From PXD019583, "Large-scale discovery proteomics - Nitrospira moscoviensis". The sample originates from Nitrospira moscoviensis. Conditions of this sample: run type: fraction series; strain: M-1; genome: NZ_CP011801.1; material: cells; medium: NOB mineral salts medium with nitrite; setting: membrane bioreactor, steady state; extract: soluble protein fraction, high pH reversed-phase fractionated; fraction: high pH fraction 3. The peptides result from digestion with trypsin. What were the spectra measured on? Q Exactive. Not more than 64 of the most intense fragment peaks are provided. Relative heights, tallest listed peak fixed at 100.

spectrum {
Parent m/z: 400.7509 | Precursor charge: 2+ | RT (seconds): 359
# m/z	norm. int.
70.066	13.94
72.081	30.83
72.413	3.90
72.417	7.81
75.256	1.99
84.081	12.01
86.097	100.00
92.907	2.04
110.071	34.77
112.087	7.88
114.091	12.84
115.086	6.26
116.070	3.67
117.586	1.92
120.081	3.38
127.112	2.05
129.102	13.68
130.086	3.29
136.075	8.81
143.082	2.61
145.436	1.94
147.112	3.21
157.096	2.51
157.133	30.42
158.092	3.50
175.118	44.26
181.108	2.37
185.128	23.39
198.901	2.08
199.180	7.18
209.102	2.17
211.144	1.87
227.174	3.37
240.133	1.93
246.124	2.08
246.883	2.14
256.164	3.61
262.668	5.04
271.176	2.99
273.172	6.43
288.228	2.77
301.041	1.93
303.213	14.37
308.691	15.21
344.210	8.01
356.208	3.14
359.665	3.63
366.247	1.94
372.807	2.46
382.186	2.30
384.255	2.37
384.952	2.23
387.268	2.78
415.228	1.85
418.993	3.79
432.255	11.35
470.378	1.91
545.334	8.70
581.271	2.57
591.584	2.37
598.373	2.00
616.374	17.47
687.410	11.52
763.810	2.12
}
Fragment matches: 84.081: imm K-NH3, 86.097: imm L/I, 112.087: imm R-NH3, 115.086: int(AA-CO), 143.082: int(AA), 157.133: a2, 158.092: y1-NH3, 175.118: y1, 185.128: b2, 256.164: b3, 273.172: y4++, 303.213: y2, 308.691: y5++, 344.210: y6++, 415.228: y3-NH3, 432.255: y3, 545.334: y4, 616.374: y5, 687.410: y6
Peptide call: LAALEKR - very high
Modifications: none | Elemental formula: C35H65N11O10 | Monoisotopic mass: 799.4916 Da | Mass error: -5.4 ppm | Intensity explained: 59% | Cleavages seen: 6 of 6 | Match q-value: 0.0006 | Source protein: Ribonuclease Y (rny, A0A0K2GHX4) | Protein positions: 115-121 | Taxon: Nitrospira moscoviensis | Stretches of unproven order: none